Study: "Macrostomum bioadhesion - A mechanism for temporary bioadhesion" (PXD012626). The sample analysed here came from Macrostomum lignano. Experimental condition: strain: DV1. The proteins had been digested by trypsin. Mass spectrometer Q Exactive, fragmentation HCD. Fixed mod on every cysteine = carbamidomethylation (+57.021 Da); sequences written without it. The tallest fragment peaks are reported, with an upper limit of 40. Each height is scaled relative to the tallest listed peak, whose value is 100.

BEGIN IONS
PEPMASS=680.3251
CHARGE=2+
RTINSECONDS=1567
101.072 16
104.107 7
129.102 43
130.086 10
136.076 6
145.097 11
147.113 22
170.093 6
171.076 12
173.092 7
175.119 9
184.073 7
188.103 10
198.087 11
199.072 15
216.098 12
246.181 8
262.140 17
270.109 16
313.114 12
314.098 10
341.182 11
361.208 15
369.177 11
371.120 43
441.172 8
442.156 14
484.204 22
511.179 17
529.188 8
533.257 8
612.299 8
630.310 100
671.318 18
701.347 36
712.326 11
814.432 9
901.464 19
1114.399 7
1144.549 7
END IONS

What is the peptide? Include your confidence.
QSDGASLAPGDVDK, probability 0.99

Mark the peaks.
147.113	y1 +K
262.140	y2 +D
361.208	y3 +V
533.257	y5 +GD
630.310	y6 +P
701.347	y7 +A
814.432	y8 +L
901.464	y9 +S
1144.549	y12 +DGA
216.098	b2 +QS
129.102	y1-H2O
130.086	y1-NH3
612.299	y6-H2O
198.087	b2-H2O
199.072	b2-NH3
313.114	b3-H2O
314.098	b3-NH3
371.120	b4-NH3
441.172	b5-H2O
442.156	b5-NH3
529.188	b6-NH3
712.326	b8-H2O
101.072	a1
188.103	a2
671.318	prec-H2O++
270.109	int PGD
369.177	int PGDV
484.204	int PGDVD

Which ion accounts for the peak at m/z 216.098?
Assignment for m/z 216.098: b2, i.e. the first 2 residues (QS), charge 1+.